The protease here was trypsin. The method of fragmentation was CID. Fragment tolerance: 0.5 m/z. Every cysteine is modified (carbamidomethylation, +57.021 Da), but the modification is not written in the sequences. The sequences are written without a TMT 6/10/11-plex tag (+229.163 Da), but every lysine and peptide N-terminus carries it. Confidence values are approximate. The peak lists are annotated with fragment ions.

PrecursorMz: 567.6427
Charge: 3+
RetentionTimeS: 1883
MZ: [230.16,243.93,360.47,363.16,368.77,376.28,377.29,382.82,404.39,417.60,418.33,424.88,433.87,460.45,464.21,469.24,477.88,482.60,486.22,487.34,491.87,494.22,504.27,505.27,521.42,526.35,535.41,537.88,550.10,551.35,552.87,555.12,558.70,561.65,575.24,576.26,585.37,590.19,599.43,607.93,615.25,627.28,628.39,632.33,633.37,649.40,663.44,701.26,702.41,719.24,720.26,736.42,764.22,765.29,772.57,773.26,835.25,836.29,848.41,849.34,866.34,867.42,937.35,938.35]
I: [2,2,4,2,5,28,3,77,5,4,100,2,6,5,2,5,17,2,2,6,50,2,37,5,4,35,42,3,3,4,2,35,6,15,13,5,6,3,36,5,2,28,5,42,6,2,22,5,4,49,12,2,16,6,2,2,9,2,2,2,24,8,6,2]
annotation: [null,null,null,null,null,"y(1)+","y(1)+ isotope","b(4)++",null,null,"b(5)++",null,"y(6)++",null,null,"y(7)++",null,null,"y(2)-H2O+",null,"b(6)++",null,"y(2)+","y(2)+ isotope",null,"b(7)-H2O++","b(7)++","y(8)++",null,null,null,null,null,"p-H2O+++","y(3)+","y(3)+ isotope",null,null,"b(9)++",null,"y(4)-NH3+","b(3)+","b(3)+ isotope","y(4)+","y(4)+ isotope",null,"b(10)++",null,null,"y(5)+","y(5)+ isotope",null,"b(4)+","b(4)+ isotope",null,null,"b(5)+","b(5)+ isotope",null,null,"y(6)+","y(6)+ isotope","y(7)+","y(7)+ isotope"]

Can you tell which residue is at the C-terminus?
That is lysine (K).

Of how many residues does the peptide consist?
11 residues in total.

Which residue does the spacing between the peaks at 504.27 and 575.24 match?
The difference is 70.97, which corresponds to alanine (A), residue mass 71.04.

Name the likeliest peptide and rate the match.
#1 SFYHAFSGAQK | 99%